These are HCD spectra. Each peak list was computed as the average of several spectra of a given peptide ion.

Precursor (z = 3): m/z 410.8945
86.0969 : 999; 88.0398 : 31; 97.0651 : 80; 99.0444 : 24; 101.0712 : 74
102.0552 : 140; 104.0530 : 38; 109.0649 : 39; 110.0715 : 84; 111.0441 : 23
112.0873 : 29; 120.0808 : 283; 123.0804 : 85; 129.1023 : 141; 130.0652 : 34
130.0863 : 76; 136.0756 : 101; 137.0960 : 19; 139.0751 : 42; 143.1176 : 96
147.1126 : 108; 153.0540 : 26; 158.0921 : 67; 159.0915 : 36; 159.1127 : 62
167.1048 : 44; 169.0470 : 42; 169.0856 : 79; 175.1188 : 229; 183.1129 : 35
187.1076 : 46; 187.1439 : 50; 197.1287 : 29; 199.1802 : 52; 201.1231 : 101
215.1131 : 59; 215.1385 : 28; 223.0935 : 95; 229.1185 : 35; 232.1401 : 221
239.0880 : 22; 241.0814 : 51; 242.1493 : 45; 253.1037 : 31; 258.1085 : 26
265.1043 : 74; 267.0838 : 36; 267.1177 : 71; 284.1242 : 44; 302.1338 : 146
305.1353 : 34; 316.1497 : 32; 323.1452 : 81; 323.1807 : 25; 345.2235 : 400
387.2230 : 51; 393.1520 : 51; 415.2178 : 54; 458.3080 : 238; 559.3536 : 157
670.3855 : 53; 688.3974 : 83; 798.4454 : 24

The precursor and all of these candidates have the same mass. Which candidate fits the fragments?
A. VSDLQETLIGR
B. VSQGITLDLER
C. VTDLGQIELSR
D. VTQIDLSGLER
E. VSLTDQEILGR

Best fit: A

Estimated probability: 99%
Peak assignments: {"Imm-L/I": 86.0969, "y_3": 345.2235, "y_4": 458.3080, "y_1": 175.1188, "y_2": 232.1401, "y_5": 559.3536, "b_3": 302.1338, "Imm-E": 102.0552, "internal-DL-CO": 201.1231, "y_6": 688.3974, "Imm-Q": 101.0712, "y_1-NH3": 158.0921, "a_2": 159.1127, "y_2-NH3": 215.1131, "b_4": 415.2178, "y_6-H2O": 670.3855, "a_4": 387.2230, "internal-TL-CO": 187.1439, "b_2": 187.1076, "internal-LQ": 242.1493, "b_3-H2O": 284.1242, "internal-DL": 229.1185, "internal-SDL": 316.1497, "Imm-D": 88.0398, "internal-TL-H2O": 197.1287, "Imm-R-NH3": 112.0873, "internal-TL": 215.1385, "internal-QE": 258.1085, "y_7-H2O": 798.4454}